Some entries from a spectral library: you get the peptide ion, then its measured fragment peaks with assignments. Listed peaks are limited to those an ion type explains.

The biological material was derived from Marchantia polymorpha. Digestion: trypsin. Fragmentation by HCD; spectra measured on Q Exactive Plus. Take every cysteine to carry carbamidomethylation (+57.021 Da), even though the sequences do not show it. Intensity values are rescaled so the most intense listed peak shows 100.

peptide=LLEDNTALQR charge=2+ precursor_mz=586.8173
> x: 101.071, h: 1, label: Q immonium
> x: 102.055, h: 3, label: E immonium
> x: 175.118, h: 14, label: y1+
> x: 199.180, h: 100, label: a2+
> x: 215.138, h: 7, label: LE-CO internal
> x: 216.098, h: 2, label: NT internal
> x: 227.066, h: 2, label: ED-H2O internal
> x: 227.175, h: 38, label: b2+
> x: 242.149, h: 1, label: LQ internal
> x: 243.133, h: 8, label: LE internal
> x: 245.076, h: 2, label: ED internal
> x: 286.150, h: 3, label: y2-NH3+
> x: 303.176, h: 10, label: y2+
> x: 356.216, h: 3, label: b3+
> x: 358.160, h: 2, label: LED internal
> x: 399.231, h: 2, label: y3-NH3+
> x: 416.260, h: 13, label: y3+
> x: 471.242, h: 2, label: b4+
> x: 487.298, h: 18, label: y4+
> x: 521.266, h: 1, label: y9-H2O++
> x: 530.276, h: 2, label: y9++
> x: 570.337, h: 1, label: y5-H2O+
> x: 684.372, h: 1, label: y6-H2O+
> x: 685.358, h: 2, label: y6-NH3+
> x: 702.387, h: 24, label: y6+
> x: 799.401, h: 2, label: y7-H2O+
> x: 800.386, h: 4, label: y7-NH3+
> x: 817.413, h: 44, label: y7+
> x: 928.445, h: 11, label: y8-H2O+
> x: 929.435, h: 8, label: y8-NH3+
> x: 946.456, h: 96, label: y8+
> x: 1042.516, h: 2, label: y9-NH3+
> x: 1059.539, h: 14, label: y9+
Estimated confidence: 99%

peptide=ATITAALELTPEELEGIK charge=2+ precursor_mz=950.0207
> x: 130.085, h: 4, label: y1-NH3+
> x: 147.112, h: 7, label: y1+
> x: 173.091, h: 10, label: b2+
> x: 197.126, h: 4, label: TI-H2O internal
> x: 215.137, h: 9, label: TI internal
> x: 244.128, h: 10, label: TAA internal
> x: 268.164, h: 19, label: b3-H2O+
> x: 286.174, h: 5, label: b3+
> x: 314.168, h: 7, label: ALE internal
> x: 317.216, h: 10, label: y3+
> x: 357.211, h: 10, label: ITAA internal
> x: 369.211, h: 16, label: b4-H2O+
> x: 387.222, h: 11, label: b4+
> x: 428.249, h: 6, label: y4-H2O+
> x: 440.248, h: 29, label: b5-H2O+
> x: 446.258, h: 9, label: y4+
> x: 458.258, h: 12, label: b5+
> x: 511.285, h: 38, label: b6-H2O+
> x: 529.295, h: 20, label: b6+
> x: 559.341, h: 9, label: y5+
> x: 598.266, h: 6, label: PEELE internal
> x: 624.367, h: 17, label: b7-H2O+
> x: 642.377, h: 9, label: b7+
> x: 655.286, h: 5, label: PEELEG internal
> x: 688.385, h: 6, label: y6+
> x: 753.410, h: 17, label: b8-H2O+
> x: 771.423, h: 10, label: b8+
> x: 866.488, h: 7, label: b9-H2O+
> x: 914.477, h: 100, label: y8+
> x: 1015.524, h: 72, label: y9+
> x: 1128.607, h: 54, label: y10+
> x: 1239.642, h: 12, label: y11-H2O+
> x: 1257.650, h: 64, label: y11+
> x: 1370.734, h: 48, label: y12+
> x: 1441.770, h: 38, label: y13+
> x: 1512.807, h: 16, label: y14+
> x: 1613.858, h: 7, label: y15+
Estimated confidence: 99%

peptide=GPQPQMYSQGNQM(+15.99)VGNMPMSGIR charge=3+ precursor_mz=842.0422
> x: 101.071, h: 76, label: Q immonium
> x: 136.076, h: 12, label: Y immonium
> x: 155.081, h: 10, label: b2+
> x: 171.112, h: 13, label: GI internal
> x: 175.119, h: 46, label: y1+
> x: 226.119, h: 16, label: PQ internal
> x: 283.140, h: 17, label: b3+
> x: 432.262, h: 13, label: y4+
> x: 508.253, h: 14, label: b5+
> x: 639.291, h: 18, label: b6+
> x: 660.349, h: 79, label: y6+
> x: 791.394, h: 9, label: y7+
> x: 802.358, h: 11, label: b7+
> x: 809.362, h: 100, label: y15-H2O++
> x: 861.896, h: 9, label: y16++
> x: 905.436, h: 17, label: y8+
> x: 962.455, h: 71, label: y9+
> x: 1061.521, h: 38, label: y10+
> x: 1208.560, h: 13, label: y11+
> x: 1316.553, h: 9, label: b12+
Estimated confidence: 99%

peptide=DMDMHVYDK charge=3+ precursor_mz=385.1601
> x: 104.053, h: 35, label: M immonium
> x: 110.071, h: 61, label: H immonium
> x: 129.102, h: 57, label: y1-H2O+
> x: 130.086, h: 53, label: y1-NH3+
> x: 136.075, h: 26, label: Y immonium
> x: 147.113, h: 57, label: y1+
> x: 219.079, h: 100, label: a2+
> x: 247.075, h: 13, label: b2+
> x: 262.139, h: 35, label: y2+
> x: 331.168, h: 46, label: y5++
> x: 396.688, h: 27, label: y6++
> x: 425.202, h: 40, label: y3+
> x: 454.202, h: 37, label: y7++
> x: 483.198, h: 14, label: DMHV internal
> x: 515.227, h: 11, label: HVYD internal
> x: 524.271, h: 29, label: y4+
> x: 661.328, h: 23, label: y5+
Estimated confidence: 99%